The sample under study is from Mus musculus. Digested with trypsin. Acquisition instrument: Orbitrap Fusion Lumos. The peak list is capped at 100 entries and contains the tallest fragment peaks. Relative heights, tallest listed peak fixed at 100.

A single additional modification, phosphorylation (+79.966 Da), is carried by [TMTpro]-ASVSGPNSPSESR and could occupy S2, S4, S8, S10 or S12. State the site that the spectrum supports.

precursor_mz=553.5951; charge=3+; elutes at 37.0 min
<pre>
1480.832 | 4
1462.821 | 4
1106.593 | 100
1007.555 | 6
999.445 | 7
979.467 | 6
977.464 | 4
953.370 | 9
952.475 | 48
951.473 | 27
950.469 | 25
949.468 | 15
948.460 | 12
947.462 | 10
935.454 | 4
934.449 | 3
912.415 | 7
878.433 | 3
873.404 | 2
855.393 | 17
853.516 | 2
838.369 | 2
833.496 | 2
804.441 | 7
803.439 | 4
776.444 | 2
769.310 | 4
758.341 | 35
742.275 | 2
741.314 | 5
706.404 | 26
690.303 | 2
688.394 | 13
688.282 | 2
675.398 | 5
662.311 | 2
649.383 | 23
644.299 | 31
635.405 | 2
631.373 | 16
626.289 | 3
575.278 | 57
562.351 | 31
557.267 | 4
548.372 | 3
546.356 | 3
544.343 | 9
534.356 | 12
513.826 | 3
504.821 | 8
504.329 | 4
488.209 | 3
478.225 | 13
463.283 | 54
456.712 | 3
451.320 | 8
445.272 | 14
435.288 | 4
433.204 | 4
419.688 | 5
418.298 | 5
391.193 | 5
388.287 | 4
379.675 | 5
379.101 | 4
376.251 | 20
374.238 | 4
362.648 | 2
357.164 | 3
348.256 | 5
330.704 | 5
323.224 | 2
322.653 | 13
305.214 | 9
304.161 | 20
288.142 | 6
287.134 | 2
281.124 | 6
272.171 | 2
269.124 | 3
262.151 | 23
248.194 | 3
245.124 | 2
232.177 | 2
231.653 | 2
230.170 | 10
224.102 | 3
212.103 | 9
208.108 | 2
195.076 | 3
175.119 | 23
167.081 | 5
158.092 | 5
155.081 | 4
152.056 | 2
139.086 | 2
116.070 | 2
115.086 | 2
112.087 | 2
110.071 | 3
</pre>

The peptide is [TMTpro]-ASVSGPNS[Phospho]PSESR, with the modification on S8. S8, not S10, is consistent with y5 2+ at 288.142, y4 at 478.225 and y5 at 575.278. Take b4 at 649.383, b5 at 706.404 and y8 at 953.370: this evidence fits S8 and not S4. When tested against y2 at 262.151, y4 at 478.225 and y5 at 575.278, the placement at S8 holds and the placement at S12 does not.

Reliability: 99%
Peak labels:
175.119 y1
262.151 y2
391.193 y3
478.225 y4
575.278 y5
288.142 y5 2+
742.275 y6
953.370 y8
376.251 b1
463.283 b2
562.351 b3
649.383 b4
706.404 b5
158.092 y1-NH3
245.124 y2-NH3
557.267 y5-H2O
644.299 y6-H3PO4
322.653 y6-H3PO4 2+
758.341 y7-H3PO4
379.675 y7-H3PO4 2+
855.393 y8-H3PO4
912.415 y9-H3PO4
456.712 y9-H3PO4 2+
999.445 y10-H3PO4
445.272 b2-H2O
544.343 b3-H2O
631.373 b4-H2O
688.394 b5-H2O
348.256 a1
435.288 a2
534.356 a3
155.081 int. GP
212.103 int. PN
269.124 int. GPN
379.101 int. PNS[Phospho]
112.087 imm R-NH3
305.214 whole tag